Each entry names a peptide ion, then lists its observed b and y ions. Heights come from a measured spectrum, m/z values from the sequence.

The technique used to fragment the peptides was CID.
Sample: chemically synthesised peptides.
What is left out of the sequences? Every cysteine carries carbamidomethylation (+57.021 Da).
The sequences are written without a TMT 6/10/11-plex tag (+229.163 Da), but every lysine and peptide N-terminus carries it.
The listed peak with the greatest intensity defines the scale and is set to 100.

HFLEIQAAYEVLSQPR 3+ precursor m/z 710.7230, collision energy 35
272.172 | 23 y2
378.716 | 2 b4++
400.230 | 18 y3
435.258 | 2 b5++
487.262 | 28 y4
499.287 | 5 b6++
534.806 | 13 b7++
570.324 | 12 b8++
600.346 | 12 y5
627.382 | 1 b3
651.856 | 5 b9++
699.415 | 5 y6
716.377 | 10 b10++
752.394 | 2 y13++
756.424 | 3 b4
765.911 | 33 b11++
808.936 | 2 y14++
822.453 | 31 b12++
828.457 | 7 y7
865.969 | 58 b13++
869.508 | 3 b5
929.999 | 100 b14++
978.525 | 2 b15++
991.521 | 7 y8
997.567 | 2 b6
1062.558 | 3 y9
1068.604 | 1 b7
1133.595 | 1 y10
1139.641 | 3 b8

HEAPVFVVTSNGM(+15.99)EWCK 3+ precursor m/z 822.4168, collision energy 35
248.639 | 3 b2++
332.684 | 4 b4++
367.229 | 2 b1
376.276 | 52 y1
382.219 | 14 b5++
455.753 | 40 b6++
496.272 | 5 b2
499.735 | 4 y5++
505.287 | 87 b7++
528.246 | 7 y6++
536.306 | 75 y2
554.821 | 31 b8++
567.309 | 19 b3
585.268 | 6 y7++
605.345 | 22 b9++
628.784 | 14 y8++
648.861 | 4 b10++
664.362 | 3 b4
679.308 | 20 y9++
705.883 | 16 b11++
722.386 | 53 y3
728.842 | 8 y10++
734.393 | 41 b12++
763.430 | 22 b5
778.376 | 18 y11++
807.911 | 16 b13++
851.428 | 33 y4
872.432 | 75 b14++
901.444 | 3 y13++
910.498 | 16 b6
949.971 | 3 y14++
965.472 | 100 b15++
985.489 | 3 y15++
998.464 | 13 y5
1009.567 | 26 b7
1045.487 | 70 b16++
1055.485 | 40 y6
1108.635 | 30 b8
1169.528 | 24 y7
1209.683 | 11 b9
1256.560 | 18 y8
1296.715 | 2 b10
1357.608 | 13 y9
1410.758 | 3 b11
1456.676 | 3 y10
1467.779 | 3 b12

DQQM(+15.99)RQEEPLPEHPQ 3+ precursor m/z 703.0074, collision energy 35
244.129 | 21 y2
345.197 | 7 b1
581.280 | 5 b7++
601.314 | 4 b3
607.283 | 7 y5
645.801 | 12 b8++
750.869 | 12 b10++
817.420 | 9 y7
863.917 | 37 b12++
881.912 | 2 y14++
932.446 | 100 b13++

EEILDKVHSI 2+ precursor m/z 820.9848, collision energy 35
356.193 | 6 y3
359.213 | 9 b1
464.277 | 1 y6++
488.255 | 22 b2
593.858 | 31 b6++
601.339 | 17 b3
641.882 | 2 y9++
643.392 | 43 b7++
711.922 | 100 b8++
714.424 | 13 b4
755.438 | 57 b9++
829.450 | 57 b5
927.546 | 15 y6
1040.630 | 15 y7
1153.714 | 11 y8
1186.708 | 7 b6
1282.757 | 8 y9
1285.777 | 19 b7

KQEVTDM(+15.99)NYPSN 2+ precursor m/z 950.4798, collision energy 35
317.146 | 5 y3
480.209 | 2 y4
580.340 | 22 b6++
587.428 | 3 b1
653.857 | 3 b7++
710.879 | 15 b8++
715.487 | 2 b2
741.287 | 3 y6
792.411 | 100 b9++
840.937 | 4 b10++
844.529 | 9 b3
884.453 | 13 b11++
1044.645 | 4 b5
1159.672 | 24 b6
1306.708 | 1 b7
1420.751 | 3 b8
1583.814 | 12 b9

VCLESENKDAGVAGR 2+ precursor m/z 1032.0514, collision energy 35
329.239 | 5 b1
402.246 | 1 y4
459.267 | 4 y5
489.269 | 11 b2
530.305 | 93 y6
558.820 | 2 y9++
602.353 | 7 b3
645.331 | 7 y7
666.857 | 5 y11++
709.889 | 2 b8++
731.396 | 27 b4
767.403 | 15 b9++
787.920 | 2 y13++
818.428 | 5 b5
831.432 | 4 b11++
867.936 | 15 y14++
880.966 | 6 b12++
916.485 | 10 b13++
944.996 | 15 b14++
947.471 | 15 b6
1002.589 | 52 y8
1061.513 | 4 b7
1116.632 | 17 y9
1245.675 | 4 y10
1332.707 | 25 y11
1418.771 | 7 b8
1461.750 | 9 y12
1533.798 | 100 b9
1574.834 | 6 y13
1604.835 | 5 b10
1661.857 | 2 b11
1734.864 | 14 y14
1760.925 | 5 b12
1831.962 | 3 b13
1888.984 | 7 b14

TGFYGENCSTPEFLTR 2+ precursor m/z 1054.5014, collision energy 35
331.218 | 9 b1
388.239 | 19 b2
389.251 | 7 y3
535.308 | 50 b3
536.319 | 62 y4
665.362 | 3 y5
698.371 | 47 b4
755.393 | 22 b5
762.414 | 100 y6
863.462 | 20 y7
884.435 | 74 b6
950.494 | 28 y8
998.478 | 31 b7
1110.525 | 27 y9
1158.509 | 23 b8
1224.568 | 71 y10
1245.541 | 31 b9
1346.588 | 77 b10
1353.610 | 22 y11
1410.632 | 76 y12
1443.641 | 1 b11
1572.684 | 37 b12
1573.695 | 64 y13
1719.752 | 7 b13
1720.764 | 15 y14
1777.785 | 30 y15
1832.836 | 5 b14
1933.884 | 10 b15

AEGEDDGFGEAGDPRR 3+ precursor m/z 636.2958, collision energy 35
214.640 | 83 y3++
272.154 | 7 y4++
301.207 | 3 b1
336.183 | 9 y6++
400.704 | 1 y7++
428.273 | 40 y3
429.215 | 9 y8++
430.250 | 7 b2
487.271 | 2 b3
502.749 | 6 y9++
531.260 | 100 y10++
543.300 | 4 y4
588.773 | 68 y11++
600.321 | 73 y5
616.314 | 32 b4
646.287 | 5 y12++
671.358 | 4 y6
710.808 | 1 y13++
731.341 | 46 b5
739.319 | 6 y14++
800.401 | 2 y7
803.840 | 1 y15++
846.368 | 72 b6
857.422 | 4 y8
866.884 | 13 b15++
903.389 | 7 b7
1050.458 | 2 b8
1061.512 | 2 y10
1107.479 | 1 b9
1236.522 | 4 b10
1479.607 | 55 b13

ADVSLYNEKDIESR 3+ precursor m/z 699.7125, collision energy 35
262.151 | 47 y2
301.207 | 6 b1
391.194 | 2 y3
416.234 | 41 b2
488.785 | 18 y6++
504.278 | 67 y4
515.303 | 8 b3
553.306 | 2 y7++
602.335 | 16 b4
610.328 | 4 y8++
619.305 | 4 y5
691.859 | 2 y9++
715.419 | 16 b5
739.916 | 12 b9++
797.430 | 8 b10++
841.452 | 37 y12++
853.972 | 16 b11++
878.482 | 8 b6
918.493 | 100 b12++
962.009 | 22 b13++
976.562 | 2 y6
992.525 | 4 b7
1121.568 | 8 b8